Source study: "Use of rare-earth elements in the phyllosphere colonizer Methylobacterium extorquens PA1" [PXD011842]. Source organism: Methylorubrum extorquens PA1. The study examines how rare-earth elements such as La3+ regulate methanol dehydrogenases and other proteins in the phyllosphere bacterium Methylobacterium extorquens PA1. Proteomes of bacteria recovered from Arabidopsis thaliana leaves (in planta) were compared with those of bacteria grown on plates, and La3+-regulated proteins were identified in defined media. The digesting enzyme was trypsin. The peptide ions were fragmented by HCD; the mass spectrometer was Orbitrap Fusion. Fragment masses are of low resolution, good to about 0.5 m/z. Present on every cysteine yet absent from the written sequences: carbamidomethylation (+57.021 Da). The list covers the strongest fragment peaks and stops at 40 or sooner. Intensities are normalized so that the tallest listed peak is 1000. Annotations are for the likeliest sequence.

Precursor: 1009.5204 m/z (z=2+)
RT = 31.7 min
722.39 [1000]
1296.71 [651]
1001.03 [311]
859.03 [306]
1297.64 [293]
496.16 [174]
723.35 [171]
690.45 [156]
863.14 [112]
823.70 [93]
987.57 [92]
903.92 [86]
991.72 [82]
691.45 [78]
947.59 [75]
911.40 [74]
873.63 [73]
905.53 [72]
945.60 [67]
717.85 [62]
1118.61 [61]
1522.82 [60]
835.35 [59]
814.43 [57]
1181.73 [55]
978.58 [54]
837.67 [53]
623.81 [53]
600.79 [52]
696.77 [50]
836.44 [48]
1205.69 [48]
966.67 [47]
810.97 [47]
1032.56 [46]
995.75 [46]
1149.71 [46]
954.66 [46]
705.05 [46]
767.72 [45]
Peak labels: 496.16 [y4], 722.39 [y6], 723.35 [y6 M+1], 859.03 [y15++], 863.14 [b16-H2O++], 1181.73 [b11], 1296.71 [b12], 1297.64 [b12 M+1], 1522.82 [b14]
Best match: SVDLKTGQPVRDPEYGTR (60%) / none of these (40%)